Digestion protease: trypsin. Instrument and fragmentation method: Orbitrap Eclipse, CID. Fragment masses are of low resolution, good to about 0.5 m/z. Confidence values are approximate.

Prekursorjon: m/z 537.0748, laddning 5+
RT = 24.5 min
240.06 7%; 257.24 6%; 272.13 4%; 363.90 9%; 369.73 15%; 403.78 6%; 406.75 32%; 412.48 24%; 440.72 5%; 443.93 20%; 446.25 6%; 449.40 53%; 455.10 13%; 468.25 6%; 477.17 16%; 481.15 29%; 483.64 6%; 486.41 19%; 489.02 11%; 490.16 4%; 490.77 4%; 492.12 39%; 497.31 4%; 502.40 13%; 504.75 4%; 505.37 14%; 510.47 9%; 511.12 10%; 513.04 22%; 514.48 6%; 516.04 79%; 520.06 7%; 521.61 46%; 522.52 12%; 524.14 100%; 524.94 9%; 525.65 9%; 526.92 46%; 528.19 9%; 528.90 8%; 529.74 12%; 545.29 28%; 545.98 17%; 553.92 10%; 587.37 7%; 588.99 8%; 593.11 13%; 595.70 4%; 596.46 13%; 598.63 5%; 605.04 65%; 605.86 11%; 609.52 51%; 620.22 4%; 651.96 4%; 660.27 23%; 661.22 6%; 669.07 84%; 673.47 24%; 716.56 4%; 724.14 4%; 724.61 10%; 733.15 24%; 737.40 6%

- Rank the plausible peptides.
  (tmtpro)-LREEEQQQQQQQQQQQHR
Assignment confidence: very likely, 85%
Lower-ranked matches: none close

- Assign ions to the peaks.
  605.04,y9^2
669.07,y10^2
733.15,y11^2
545.29,b6^2
609.52,b7^2
673.47,b8^2
737.40,b9^2

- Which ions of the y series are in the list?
  y9, y10 and y11.